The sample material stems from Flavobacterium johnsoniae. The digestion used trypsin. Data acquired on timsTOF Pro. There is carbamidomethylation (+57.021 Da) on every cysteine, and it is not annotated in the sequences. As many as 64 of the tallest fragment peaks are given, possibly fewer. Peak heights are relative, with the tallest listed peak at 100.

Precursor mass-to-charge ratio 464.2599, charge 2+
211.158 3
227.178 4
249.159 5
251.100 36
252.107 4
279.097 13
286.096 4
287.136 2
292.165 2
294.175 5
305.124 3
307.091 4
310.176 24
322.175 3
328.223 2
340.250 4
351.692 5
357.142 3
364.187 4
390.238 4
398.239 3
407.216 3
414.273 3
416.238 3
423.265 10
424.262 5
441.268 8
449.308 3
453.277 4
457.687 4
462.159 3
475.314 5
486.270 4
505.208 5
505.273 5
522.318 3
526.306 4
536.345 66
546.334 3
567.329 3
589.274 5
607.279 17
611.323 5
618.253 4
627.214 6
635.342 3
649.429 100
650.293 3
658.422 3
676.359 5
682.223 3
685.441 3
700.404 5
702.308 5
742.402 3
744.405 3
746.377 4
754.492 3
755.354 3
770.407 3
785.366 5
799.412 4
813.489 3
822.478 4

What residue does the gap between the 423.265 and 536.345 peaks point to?
The peaks are 113.080 apart, matching leucine or isoleucine (L/I) with residue mass 113.084.

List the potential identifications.
DYILIYK
Estimated probability: 98%

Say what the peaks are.
227.178,int. IL
251.100,a2
279.097,b2
292.165,y2-18
310.176,y2
364.187,a3
390.238,int. YIL
398.239,y6-17^2
423.265,y3
505.273,b4
536.345,y4
649.429,y5

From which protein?
Membrane fusion protein, cobalt-zinc-cadmium efflux system (SAMN05444388_10748, A0A1M5QIK6), residues 309 to 315.

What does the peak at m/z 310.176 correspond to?
mz=310.176; ion=y2; description=the last 2 residues (YK), charge 1+

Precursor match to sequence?
The calculated m/z comes out at 464.2629, for an error of -6.5 ppm.

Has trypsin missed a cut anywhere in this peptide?
There are none.